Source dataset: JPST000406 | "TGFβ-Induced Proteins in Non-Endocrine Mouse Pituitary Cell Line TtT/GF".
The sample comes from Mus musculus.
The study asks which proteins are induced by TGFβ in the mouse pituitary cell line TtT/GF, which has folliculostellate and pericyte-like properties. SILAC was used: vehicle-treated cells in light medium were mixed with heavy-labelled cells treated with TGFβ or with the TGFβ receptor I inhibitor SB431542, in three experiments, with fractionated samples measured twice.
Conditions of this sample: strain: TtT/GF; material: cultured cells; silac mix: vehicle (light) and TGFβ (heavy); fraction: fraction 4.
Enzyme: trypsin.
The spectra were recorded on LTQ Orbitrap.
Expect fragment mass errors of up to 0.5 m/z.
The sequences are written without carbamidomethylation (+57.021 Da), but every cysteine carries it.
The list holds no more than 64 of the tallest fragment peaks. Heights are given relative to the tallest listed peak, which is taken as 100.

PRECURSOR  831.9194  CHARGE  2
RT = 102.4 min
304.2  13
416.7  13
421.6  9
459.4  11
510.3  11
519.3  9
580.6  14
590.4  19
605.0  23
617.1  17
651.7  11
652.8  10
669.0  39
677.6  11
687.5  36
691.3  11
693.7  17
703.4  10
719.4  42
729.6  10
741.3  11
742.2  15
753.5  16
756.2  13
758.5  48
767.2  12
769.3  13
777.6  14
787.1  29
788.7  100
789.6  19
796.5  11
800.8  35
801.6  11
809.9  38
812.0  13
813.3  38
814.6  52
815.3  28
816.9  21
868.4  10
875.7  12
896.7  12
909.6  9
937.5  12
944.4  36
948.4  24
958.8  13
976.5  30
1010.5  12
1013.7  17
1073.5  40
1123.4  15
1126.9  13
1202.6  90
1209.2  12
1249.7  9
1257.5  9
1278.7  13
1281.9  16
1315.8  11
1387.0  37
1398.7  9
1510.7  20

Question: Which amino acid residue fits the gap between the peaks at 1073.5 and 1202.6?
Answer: The match is glutamate (E): gap 129.1, residue mass 129.0.

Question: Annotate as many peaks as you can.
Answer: y6+ at 687.5, y7+ at 758.5, y8+ at 944.4, y9+ at 1073.5, y10+ at 1202.6, y11+ at 1315.8, b5+ at 590.4, b6+ at 719.4, b8+ at 976.5, b13+ at 1510.7

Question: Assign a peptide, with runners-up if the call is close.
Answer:
#1 YIALEEWAGCFGIK[+6.0201] - 99%

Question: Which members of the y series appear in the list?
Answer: y6, y7, y8, y9, y10 and y11.

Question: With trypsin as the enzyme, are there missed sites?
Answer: No, none.

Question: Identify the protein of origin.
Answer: SPARC (Sparc, P07214), residues 279 to 292.